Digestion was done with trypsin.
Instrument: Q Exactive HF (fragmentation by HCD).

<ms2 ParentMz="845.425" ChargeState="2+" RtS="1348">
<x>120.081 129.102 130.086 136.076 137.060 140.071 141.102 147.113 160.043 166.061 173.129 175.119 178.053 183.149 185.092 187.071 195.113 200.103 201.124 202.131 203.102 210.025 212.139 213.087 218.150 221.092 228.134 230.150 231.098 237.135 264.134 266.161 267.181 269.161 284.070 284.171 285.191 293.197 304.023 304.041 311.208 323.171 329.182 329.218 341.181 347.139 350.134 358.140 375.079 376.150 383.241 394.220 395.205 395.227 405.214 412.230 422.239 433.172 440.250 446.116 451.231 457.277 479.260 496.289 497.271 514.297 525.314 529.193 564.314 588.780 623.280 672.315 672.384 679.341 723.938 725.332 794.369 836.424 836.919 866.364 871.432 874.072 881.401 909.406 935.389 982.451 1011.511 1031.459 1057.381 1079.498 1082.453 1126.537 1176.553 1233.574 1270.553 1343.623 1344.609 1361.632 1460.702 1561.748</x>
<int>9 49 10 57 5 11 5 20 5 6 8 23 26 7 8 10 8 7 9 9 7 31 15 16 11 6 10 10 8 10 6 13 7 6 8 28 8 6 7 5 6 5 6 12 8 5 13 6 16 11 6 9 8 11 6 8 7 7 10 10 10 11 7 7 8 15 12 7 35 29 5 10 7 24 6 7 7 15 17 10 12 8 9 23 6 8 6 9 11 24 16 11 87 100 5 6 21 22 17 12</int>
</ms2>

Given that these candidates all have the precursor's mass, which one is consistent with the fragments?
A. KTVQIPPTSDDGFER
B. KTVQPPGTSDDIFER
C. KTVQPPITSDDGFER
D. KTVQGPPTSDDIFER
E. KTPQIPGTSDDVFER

KTVQGPPTSDDIFER (D). Ion types: b and y; matched: 10 for A, 16 for B, 10 for C, 20 for D and 6 for E.

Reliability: 0.99
Labelled peaks: Imm-F = 120.081, int. TV-CO = 173.129, y1 = 175.119, int. PP = 195.113, int. TV = 201.124, b2-H2O = 212.139, int. VQ = 228.134, b2 = 230.150, b3-H2O = 311.208, int. TVQ = 329.182, b3 = 329.218, b4-NH3 = 440.250, y3 = 451.231, b4 = 457.277, b5-H2O = 496.289, b5-NH3 = 497.271, b5 = 514.297, y4 = 564.314, y10^2 = 588.780, y12-H2O^2 = 672.315, y5 = 679.341, y6 = 794.369, precursor-H2O^2 = 836.424, precursor-NH3^2 = 836.919, y7 = 881.401, y8 = 982.451, b10 = 1011.511, y9 = 1079.498, b11 = 1126.537, y10 = 1176.553, y11 = 1233.574, y12-H2O = 1343.623, y12-NH3 = 1344.609, y12 = 1361.632, y13 = 1460.702, y14 = 1561.748